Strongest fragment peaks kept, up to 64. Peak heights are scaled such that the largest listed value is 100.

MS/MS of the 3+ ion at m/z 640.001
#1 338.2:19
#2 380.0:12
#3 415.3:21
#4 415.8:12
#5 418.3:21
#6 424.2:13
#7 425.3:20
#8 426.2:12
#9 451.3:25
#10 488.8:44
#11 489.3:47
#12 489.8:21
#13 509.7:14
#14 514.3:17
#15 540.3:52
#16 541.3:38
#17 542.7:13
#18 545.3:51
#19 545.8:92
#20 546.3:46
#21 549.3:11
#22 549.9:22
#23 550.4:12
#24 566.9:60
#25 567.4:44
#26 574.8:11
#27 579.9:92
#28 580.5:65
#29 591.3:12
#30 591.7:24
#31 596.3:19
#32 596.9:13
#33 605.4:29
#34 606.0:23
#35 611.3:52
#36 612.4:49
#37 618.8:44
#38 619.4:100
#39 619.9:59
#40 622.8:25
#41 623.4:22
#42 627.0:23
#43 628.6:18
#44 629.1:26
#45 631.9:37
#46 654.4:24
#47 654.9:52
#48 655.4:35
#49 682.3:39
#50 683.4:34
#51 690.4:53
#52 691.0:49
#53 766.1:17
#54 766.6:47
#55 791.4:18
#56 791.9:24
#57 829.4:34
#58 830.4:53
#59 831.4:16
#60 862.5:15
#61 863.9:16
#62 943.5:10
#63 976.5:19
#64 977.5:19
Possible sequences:
- (+304.21)-IGEATAELFAADSYR [strong]
Chemical formula: C79[13C]7H133N19[15N]2O28; Explained intensity: 25%; Bond coverage: 9 of 14; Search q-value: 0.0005; Organism: Streptomyces formicae; Neutral mass: 1916.981 Da; Stretches of unproven order: G2-A4, T5-E7, Y14-R15
Peak assignments: 338.2 [y2], 415.3 [y7++], 418.3 [b1], 425.3 [y3], 488.8 [b7++], 540.3 [y4], 545.8 [b8++], 611.3 [y5], 618.8 [b9++], 622.8 [y11++], 654.4 [b10++], 682.3 [y6], 829.4 [y7], 976.5 [b7]

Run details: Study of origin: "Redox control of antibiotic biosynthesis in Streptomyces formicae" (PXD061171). Species sampled: Streptomyces formicae. Conditions of this sample: material: whole-cell biomass; medium: SFM agar; time: 5 days growth. Peptides were produced with trypsin as the protease. Peptides were fragmented with CID and the spectra were recorded on Orbitrap Eclipse. MS2 resolution: low (0.5 m/z tolerance).